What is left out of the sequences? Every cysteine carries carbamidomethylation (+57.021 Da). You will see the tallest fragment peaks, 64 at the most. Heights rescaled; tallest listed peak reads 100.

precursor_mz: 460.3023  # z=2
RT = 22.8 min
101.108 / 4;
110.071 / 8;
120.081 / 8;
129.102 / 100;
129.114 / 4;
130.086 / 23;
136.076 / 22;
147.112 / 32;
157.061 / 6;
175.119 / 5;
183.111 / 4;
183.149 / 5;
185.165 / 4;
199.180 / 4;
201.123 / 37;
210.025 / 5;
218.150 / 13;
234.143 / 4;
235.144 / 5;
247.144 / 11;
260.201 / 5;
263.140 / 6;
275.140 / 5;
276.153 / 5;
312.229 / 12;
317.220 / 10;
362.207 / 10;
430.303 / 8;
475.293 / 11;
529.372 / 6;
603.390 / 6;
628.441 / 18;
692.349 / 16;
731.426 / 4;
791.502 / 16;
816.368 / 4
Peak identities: y1 (147.11) | y2 (218.15) | y3 (317.22) | y4 (430.30) | y5 (529.37) | y6 (628.44) | y7 (791.50) | b5 (603.39) | y1-H2O (129.10) | y1-NH3 (130.09) | y2-NH3 (201.12) | b2-NH3 (275.14) | a1 (101.11) | int YV-CO (235.14) | int YV (263.14) | int VVL (312.23) | int YVV (362.21) | int YVVL (475.29) | imm. Y (136.08)
Interpretation: KYVVLVAK (moderate, 70%); else KYVVIVAK (very weak, 30%)
The I/L forms fit the peaks equally well.

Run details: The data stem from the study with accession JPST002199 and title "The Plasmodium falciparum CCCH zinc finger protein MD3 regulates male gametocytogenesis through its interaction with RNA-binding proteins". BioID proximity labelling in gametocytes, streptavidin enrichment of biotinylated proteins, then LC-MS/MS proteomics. Experimental condition: organism: Plasmodium falciparum. Proteins were digested with trypsin. Precursor fragmentation: HCD.